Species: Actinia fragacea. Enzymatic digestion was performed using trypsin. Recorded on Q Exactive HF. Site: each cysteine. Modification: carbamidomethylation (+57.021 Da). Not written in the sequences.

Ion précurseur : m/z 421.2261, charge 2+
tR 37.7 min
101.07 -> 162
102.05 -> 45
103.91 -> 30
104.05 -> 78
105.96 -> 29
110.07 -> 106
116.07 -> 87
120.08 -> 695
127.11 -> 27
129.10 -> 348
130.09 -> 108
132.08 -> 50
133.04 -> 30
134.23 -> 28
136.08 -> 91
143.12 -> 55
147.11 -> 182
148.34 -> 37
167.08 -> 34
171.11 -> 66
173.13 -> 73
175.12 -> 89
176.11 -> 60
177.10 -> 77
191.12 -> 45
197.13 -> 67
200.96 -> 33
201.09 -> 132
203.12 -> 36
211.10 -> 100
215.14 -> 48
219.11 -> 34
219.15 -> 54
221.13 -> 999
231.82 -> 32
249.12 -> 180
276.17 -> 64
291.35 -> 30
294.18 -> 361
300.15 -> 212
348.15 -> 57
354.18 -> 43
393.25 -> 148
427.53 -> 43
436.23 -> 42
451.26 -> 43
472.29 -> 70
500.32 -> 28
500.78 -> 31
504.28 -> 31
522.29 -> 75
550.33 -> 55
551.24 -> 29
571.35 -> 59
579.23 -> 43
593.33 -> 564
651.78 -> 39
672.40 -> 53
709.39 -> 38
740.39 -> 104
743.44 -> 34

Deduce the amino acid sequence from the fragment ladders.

The precursor appears at m/z 421.2261 with charge 2+; its neutral mass is 840.438 Da.

Series: y; read from: C-terminus; start: water plus a proton (19.018):
y1 147.11: +128.09 = K
y2 294.18: +147.07 = F
y3 393.25: +99.07 = V
y4 522.29: +129.04 = E
y5 593.33: +71.04 = A
y6 740.39: +147.06 = F
Whole peptide (MH+) minus the last y ion: 101.05 = T

We match the spectrum to TFAEVFK, calculated mass 840.438 Da.

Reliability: 99%
Ion assignments: imm E at 102.05 | imm F at 120.08 | y1-H2O at 129.10 | y1-NH3 at 130.09 | y1 at 147.11 | int FA-CO at 191.12 | int AE at 201.09 | int FA at 219.11 | a2 at 221.13 | b2 at 249.12 | y2-H2O at 276.17 | y2 at 294.18 | int AEV at 300.15 | int FAE at 348.15 | y3 at 393.25 | y4-H2O at 504.28 | y4 at 522.29 | y5 at 593.33 | y6 at 740.39